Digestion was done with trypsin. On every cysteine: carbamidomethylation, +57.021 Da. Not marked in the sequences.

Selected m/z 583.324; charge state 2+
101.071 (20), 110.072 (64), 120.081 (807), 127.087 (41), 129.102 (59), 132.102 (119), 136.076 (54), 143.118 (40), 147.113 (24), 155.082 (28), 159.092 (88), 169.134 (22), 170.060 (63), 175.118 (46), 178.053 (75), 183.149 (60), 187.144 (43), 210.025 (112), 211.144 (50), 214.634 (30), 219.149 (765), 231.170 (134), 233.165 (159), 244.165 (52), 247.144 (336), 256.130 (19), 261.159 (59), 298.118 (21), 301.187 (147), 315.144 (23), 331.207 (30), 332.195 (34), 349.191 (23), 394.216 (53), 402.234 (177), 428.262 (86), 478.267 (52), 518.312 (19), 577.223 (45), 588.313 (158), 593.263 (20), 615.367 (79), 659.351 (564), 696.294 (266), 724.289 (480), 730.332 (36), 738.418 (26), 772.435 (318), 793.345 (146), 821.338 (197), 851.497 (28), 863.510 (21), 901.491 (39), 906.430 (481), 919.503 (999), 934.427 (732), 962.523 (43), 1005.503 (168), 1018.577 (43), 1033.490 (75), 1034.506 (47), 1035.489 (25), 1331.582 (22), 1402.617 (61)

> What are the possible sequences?
* FVFIAWTGPK, secure, 99%

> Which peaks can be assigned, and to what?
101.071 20 none
110.072 64 none
120.081 807 imm. F
127.087 41 int. GP-CO
129.102 59 y1-H2O
132.102 119 none
136.076 54 none
143.118 40 none
147.113 24 y1
155.082 28 int. GP
159.092 88 imm. W
169.134 22 none
170.060 63 none
175.118 46 none
178.053 75 none
183.149 60 none
187.144 43 none
210.025 112 none
211.144 50 none
214.634 30 none
219.149 765 a2
231.170 134 none
233.165 159 int. FI-CO
244.165 52 y2
247.144 336 b2
256.130 19 int. TGP
261.159 59 int. FI
298.118 21 none
301.187 147 y3
315.144 23 none
331.207 30 none
332.195 34 int. FIA
349.191 23 none
394.216 53 b3
402.234 177 y4
428.262 86 none
478.267 52 none
518.312 19 none
577.223 45 none
588.313 158 y5
593.263 20 none
615.367 79 none
659.351 564 y6
696.294 266 none
724.289 480 none
730.332 36 none
738.418 26 none
772.435 318 y7
793.345 146 none
821.338 197 none
851.497 28 none
863.510 21 none
901.491 39 y8-H2O
906.430 481 none
919.503 999 y8
934.427 732 none
962.523 43 none
1005.503 168 none
1018.577 43 y9
1033.490 75 none
1034.506 47 none
1035.489 25 none
1331.582 22 none
1402.617 61 none

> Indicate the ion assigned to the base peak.
Assignment for m/z 919.503: y8, i.e. the last 8 residues (FIAWTGPK), charge 1+.

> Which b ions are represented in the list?
b2 and b3.

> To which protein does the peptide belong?
Coactosin (ACA1_035360, L8HCV2), residues 64 to 73.